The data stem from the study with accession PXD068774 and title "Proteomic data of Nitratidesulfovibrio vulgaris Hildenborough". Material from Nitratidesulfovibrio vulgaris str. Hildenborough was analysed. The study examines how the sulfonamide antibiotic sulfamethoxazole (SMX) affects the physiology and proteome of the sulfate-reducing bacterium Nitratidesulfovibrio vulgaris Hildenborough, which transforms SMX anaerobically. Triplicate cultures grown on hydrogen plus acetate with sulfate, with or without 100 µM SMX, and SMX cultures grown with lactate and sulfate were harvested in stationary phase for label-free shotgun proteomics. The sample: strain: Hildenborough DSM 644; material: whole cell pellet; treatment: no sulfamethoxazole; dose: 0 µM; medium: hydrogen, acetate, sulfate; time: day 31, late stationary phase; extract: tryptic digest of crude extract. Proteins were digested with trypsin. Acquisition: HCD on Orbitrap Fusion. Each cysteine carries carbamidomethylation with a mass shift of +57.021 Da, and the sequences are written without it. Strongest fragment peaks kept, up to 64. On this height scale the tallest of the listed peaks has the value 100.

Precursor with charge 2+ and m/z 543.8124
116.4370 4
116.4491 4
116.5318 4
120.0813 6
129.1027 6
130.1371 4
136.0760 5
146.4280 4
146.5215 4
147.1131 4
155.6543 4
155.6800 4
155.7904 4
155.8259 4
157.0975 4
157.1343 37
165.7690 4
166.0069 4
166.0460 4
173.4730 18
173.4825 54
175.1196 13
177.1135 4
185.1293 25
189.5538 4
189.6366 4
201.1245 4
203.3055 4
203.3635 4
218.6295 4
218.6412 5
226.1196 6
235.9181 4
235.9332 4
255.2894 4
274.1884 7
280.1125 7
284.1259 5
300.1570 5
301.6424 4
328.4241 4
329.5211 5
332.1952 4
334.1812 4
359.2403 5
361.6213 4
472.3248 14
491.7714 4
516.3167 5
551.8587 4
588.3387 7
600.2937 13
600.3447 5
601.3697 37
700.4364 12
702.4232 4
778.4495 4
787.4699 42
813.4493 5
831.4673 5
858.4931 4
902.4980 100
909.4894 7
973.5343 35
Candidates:
- LADSVELALR | 99%
Modified residues: none | Elemental formula: C47H83N13O16 | Calculated mass: 1085.6081 Da | Share of listed intensity explained: 51% | Cleavages seen: 8 of 9 | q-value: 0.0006 | Precursor neutral mass: 1085.610 Da | Residues the ladder does not order: A8-L9
Identified fragments: a(2) 157.1343, y(1) 175.1196, b(2) 185.1293, b(3) 300.1570, y(3) 359.2403, y(4) 472.3248, y(5) 601.3697, y(6) 700.4364, y(7) 787.4699, y(8) 902.4980, y(9) 973.5343